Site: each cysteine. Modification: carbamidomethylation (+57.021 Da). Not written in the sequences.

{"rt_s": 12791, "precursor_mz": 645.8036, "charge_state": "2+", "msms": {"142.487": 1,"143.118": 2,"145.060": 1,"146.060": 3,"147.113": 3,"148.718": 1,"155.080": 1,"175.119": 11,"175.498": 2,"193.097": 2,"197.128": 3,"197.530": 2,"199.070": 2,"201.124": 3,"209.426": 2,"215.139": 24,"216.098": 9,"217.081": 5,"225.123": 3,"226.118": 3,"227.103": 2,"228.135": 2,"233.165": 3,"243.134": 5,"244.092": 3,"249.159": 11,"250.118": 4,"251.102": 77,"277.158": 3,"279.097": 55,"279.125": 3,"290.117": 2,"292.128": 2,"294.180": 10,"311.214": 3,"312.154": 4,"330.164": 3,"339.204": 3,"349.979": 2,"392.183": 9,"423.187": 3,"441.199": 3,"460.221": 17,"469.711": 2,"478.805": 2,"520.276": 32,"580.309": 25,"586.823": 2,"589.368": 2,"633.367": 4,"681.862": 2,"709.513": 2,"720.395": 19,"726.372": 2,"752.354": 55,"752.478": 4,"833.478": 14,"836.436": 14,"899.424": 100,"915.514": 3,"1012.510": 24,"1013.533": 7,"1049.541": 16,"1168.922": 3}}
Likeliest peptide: YN[Deamidated]IFYYNHR
Conf.: fair, 65%
Runners-up: none
Measured neutral mass: 1289.593 Da
Interpreted peaks:
y1: 175.119
a2: 251.102
b2: 279.097
b3: 392.183
y5: 752.354
y6: 899.424
y7: 1012.510

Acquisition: The sample was obtained from Homo sapiens. Fragmentation = HCD.